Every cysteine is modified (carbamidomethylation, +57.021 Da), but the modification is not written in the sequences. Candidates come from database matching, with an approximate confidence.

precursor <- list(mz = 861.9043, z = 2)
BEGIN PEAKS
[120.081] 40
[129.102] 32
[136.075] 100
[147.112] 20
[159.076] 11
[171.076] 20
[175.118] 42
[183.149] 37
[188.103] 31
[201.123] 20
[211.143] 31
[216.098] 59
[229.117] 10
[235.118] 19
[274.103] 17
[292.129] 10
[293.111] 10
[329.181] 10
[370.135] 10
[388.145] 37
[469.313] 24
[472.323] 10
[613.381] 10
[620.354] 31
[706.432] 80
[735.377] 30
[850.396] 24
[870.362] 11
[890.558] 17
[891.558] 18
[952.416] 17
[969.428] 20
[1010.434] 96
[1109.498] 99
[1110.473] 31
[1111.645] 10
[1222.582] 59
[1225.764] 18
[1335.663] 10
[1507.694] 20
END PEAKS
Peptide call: NTGDLLVCDDQGFLR (0.99)
Mods: only the fixed ones | Calculated monoisotopic mass: 1721.8043 Da | Mass error: -5.9 ppm | From protein: Long-chain fatty acid transport protein 3 (SLC27A3, Q5K4L6) | Location: 525-539 | Species: Homo sapiens | Order not fixed by the main ion series: N1-T2, G3-D4, Q11-L14
Annotation:
BEGIN PEAKS
[120.081] 40 = imm. F
[129.102] 32 = unassigned
[136.075] 100 = unassigned
[147.112] 20 = unassigned
[159.076] 11 = int. TG
[171.076] 20 = unassigned
[175.118] 42 = y1
[183.149] 37 = unassigned
[188.103] 31 = a2
[201.123] 20 = int. DL-CO
[211.143] 31 = unassigned
[216.098] 59 = b2
[229.117] 10 = int. DL
[235.118] 19 = unassigned
[274.103] 17 = int. TGD
[292.129] 10 = unassigned
[293.111] 10 = unassigned
[329.181] 10 = unassigned
[370.135] 10 = b4-H2O
[388.145] 37 = b4
[469.313] 24 = unassigned
[472.323] 10 = unassigned
[613.381] 10 = unassigned
[620.354] 31 = y5
[706.432] 80 = unassigned
[735.377] 30 = y6
[850.396] 24 = y7
[870.362] 11 = unassigned
[890.558] 17 = unassigned
[891.558] 18 = unassigned
[952.416] 17 = unassigned
[969.428] 20 = unassigned
[1010.434] 96 = y8
[1109.498] 99 = y9
[1110.473] 31 = unassigned
[1111.645] 10 = unassigned
[1222.582] 59 = y10
[1225.764] 18 = unassigned
[1335.663] 10 = y11
[1507.694] 20 = unassigned
END PEAKS

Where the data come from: This sample is of Homo sapiens origin. MS2 fragmentation method: HCD.